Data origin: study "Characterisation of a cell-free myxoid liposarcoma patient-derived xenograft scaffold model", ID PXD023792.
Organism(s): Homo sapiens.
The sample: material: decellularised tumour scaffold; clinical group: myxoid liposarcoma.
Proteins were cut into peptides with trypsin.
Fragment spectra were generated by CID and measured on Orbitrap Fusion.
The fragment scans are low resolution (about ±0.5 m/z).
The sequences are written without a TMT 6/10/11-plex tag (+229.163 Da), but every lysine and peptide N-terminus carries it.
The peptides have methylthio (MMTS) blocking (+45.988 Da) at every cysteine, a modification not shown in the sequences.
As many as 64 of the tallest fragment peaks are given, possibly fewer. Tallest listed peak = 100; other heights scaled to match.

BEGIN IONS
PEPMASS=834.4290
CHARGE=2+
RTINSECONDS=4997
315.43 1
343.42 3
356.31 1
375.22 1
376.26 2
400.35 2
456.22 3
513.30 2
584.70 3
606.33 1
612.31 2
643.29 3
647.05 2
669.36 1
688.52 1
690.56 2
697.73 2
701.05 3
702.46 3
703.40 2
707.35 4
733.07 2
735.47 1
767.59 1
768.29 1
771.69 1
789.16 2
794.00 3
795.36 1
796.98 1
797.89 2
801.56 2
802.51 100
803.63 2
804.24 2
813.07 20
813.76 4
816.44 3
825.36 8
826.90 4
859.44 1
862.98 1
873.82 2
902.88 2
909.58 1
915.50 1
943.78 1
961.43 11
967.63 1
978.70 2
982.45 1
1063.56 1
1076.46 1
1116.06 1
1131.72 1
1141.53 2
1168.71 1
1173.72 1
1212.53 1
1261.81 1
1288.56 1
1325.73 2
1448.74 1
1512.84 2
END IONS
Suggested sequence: IIQLCDGIM[Oxidation]ASGR
Reliability: 90%
Mods: oxidation on M9
Chemical formula: C66[13C]4H123N18[15N]O21S3
Calculated monoisotopic mass: 1666.8408 Da
Intensity explained: 15%
Source protein: Huntingtin (HTT, P42858)
Residues: 1520-1532
Protein's organism: Homo sapiens
Fragment matches: b6 = 961.43, p-H2O²⁺ = 825.36, y7 = 707.35, b1 = 343.42, b3 = 584.70, b2 = 456.22, b4 = 697.73, y12 = 1325.73